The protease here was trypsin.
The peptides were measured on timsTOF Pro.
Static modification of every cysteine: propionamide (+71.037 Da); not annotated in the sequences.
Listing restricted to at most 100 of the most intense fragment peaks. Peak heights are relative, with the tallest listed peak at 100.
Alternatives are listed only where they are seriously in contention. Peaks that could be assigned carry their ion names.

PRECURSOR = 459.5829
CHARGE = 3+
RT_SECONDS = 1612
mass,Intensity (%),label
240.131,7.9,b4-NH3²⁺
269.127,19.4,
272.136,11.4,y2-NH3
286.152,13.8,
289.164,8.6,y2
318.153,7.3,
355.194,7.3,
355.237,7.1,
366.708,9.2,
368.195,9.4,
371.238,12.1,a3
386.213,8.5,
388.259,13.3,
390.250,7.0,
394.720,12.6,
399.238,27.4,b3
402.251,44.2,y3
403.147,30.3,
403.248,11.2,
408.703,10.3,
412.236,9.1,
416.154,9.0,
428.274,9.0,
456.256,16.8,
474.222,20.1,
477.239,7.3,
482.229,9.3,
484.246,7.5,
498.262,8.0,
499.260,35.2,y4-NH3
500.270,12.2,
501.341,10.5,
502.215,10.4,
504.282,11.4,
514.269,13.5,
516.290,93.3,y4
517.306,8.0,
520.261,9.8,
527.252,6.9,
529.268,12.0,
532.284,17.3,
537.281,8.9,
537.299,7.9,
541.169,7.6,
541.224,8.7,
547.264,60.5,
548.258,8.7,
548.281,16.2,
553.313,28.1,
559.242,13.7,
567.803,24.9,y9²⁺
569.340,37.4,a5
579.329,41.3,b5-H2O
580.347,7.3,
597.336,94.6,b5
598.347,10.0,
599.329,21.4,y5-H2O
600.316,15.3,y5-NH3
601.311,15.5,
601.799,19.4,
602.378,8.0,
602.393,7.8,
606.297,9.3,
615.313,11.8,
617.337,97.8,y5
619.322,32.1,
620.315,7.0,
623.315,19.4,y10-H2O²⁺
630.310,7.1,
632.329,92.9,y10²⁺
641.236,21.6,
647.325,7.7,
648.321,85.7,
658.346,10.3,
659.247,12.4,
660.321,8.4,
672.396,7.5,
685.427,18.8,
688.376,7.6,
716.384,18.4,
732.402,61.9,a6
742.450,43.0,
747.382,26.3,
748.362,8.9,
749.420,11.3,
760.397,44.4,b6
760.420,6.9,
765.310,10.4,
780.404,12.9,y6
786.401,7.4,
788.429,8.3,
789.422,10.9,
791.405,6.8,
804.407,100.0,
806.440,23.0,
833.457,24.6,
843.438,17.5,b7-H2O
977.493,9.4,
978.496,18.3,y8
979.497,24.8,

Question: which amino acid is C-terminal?
The residue is arginine (R).

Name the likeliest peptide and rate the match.
IERPTYTNLNR (99%)